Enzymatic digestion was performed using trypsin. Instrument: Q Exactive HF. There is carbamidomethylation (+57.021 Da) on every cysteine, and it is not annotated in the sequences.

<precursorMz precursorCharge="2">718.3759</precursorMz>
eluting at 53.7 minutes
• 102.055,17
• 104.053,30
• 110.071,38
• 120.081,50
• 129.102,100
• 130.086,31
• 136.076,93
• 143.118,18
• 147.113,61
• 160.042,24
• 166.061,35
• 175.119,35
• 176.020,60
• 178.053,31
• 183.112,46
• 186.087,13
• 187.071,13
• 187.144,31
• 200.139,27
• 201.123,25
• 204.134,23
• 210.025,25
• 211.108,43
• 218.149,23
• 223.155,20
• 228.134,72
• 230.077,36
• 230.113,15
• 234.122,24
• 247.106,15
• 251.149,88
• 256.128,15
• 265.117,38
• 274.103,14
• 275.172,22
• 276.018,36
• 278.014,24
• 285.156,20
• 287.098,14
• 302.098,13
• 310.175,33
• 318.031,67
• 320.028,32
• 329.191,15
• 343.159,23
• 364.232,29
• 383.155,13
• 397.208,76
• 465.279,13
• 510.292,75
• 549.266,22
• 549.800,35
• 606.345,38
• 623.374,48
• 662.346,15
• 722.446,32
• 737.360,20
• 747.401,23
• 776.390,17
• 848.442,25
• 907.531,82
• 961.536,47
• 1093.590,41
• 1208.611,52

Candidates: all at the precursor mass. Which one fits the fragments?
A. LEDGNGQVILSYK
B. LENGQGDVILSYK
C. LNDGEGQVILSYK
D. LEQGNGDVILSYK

Answer: C
The number of matched b and y ions is 7 for A, 6 for B, 11 for C and 6 for D.

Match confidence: very strong, 99%
Fragment annotation:
102.055,E immonium
129.102,y1-H2O
130.086,y1-NH3
136.076,Y immonium
147.113,y1
200.139,a2
211.108,b2-NH3
228.134,b2
285.156,int GQV
287.098,int NDG
302.098,int DGE
310.175,y2
343.159,b3
383.155,b4-NH3
397.208,y3
510.292,y4
606.345,y5-NH3
623.374,y5
722.446,y6
907.531,y8
1093.590,y10
1208.611,y11